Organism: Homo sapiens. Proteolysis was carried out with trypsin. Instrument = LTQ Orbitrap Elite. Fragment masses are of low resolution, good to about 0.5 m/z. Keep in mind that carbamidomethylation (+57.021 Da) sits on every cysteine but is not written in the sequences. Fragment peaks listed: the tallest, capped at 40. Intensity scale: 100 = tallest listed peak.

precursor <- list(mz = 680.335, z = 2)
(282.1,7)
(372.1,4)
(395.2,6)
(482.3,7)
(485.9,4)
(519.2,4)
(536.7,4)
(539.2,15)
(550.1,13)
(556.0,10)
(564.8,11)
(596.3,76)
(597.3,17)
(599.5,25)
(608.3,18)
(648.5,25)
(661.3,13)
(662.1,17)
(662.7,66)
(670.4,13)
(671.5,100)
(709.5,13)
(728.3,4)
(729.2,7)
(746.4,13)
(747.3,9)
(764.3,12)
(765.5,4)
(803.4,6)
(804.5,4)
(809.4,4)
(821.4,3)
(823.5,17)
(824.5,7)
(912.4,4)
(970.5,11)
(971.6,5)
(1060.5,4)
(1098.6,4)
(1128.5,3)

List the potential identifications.
SGSGTM(ox)NLGGSLTR(+6)
Confidence: confident

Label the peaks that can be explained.
  282.1 y2 +TR(+6)
  395.2 y3 +L
  482.3 y4 +S
  539.2 y5 +G
  596.3 y6 +G
  709.5 y7 +L
  823.5 y8 +N
  970.5 y9 +M(ox)
  485.9 y9(2+)
  1128.5 y11 +GT
  564.8 y11(2+)
  608.3 y12(2+) +S
  764.3 b8
  821.4 b9 +G
  556.0 y11-18(2+)
  599.5 y12-18(2+)
  372.1 b5-18
  519.2 b6-18
  746.4 b8-18
  803.4 b9-18
  1060.5 b12-18
  671.5 precursor-18(2+)
  597.3 y6+i
  765.5 b8+i
  824.5 y8+i
  971.6 y9+i

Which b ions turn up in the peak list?
b8 and b9.

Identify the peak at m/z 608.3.
The signal at m/z 608.3 corresponds to y12(2+), namely the last 12 residues (SGTMNLGGSLTR), charge 2+.

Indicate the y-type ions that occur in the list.
y2, y3, y4, y5, y6, y7, y8, y9, y11 and y12.